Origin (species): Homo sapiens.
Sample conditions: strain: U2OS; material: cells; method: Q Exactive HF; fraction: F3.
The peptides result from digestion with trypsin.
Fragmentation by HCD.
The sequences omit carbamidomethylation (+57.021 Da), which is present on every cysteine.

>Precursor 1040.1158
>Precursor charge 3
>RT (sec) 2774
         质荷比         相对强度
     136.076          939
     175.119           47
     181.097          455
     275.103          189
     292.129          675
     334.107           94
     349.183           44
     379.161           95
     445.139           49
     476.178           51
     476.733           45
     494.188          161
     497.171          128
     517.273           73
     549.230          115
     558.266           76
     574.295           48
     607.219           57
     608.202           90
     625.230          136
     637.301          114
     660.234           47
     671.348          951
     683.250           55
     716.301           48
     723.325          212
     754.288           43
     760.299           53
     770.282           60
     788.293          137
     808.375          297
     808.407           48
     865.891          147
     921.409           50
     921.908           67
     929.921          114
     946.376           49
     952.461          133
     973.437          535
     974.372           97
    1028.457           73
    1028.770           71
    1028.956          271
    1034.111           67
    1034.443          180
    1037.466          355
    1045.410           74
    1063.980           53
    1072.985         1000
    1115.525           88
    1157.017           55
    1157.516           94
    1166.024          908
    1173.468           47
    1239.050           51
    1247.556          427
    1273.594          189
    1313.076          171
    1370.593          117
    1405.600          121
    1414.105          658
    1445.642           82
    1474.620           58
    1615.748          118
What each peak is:
136.08: imm. Y
175.12: y1
275.10: b2-NH3
292.13: b2
334.11: internal SDM
349.18: y3
379.16: b3
476.18: b4-H2O
476.73: y10 2+
494.19: b4
497.17: internal SDMY
517.27: y5
558.27: y11 2+
574.30: y6
607.22: b5-H2O
608.20: b5-NH3
625.23: b5
637.30: y13 2+
671.35: y7
723.33: y15 2+
760.30: a6
770.28: b6-H2O
788.29: b6
808.38: y17 2+
808.41: y8
865.89: y18 2+
921.41: y19-NH3 2+
921.91: y19-NH3 2+ isotope
929.92: y19 2+
946.38: a7
952.46: y10
973.44: y20 2+
974.37: b7
1028.46: y21-H2O 2+
1028.96: y21-NH3 2+
1034.11: parent-H2O 3+
1034.44: parent-NH3 3+
1037.47: y21 2+
1045.41: b8
1063.98: y22-H2O 2+
1072.99: y22 2+
1115.53: y11
1157.02: y23-H2O 2+
1157.52: y23-NH3 2+
1166.02: y23 2+
1173.47: b9
1239.05: y24-NH3 2+
1247.56: y24 2+
1273.59: y13
1313.08: y25 2+
1370.59: y26 2+
1405.60: y27-NH3 2+
1414.11: y27 2+
1445.64: y15
1615.75: y17
Rank 1: YQSDMYWAQSQDGLGDSAYGSHPGPASSR
Reliability: 99%
Formula: C133H188N38O48S
Monoisotopic mass: 3117.3159 Da
Mass error: +3.1 ppm
Intensity explained: 92%
Stretches of unproven order: Y1-Q2, G13-L14, G15-D16, S17-A18, G20-S21, P25-A26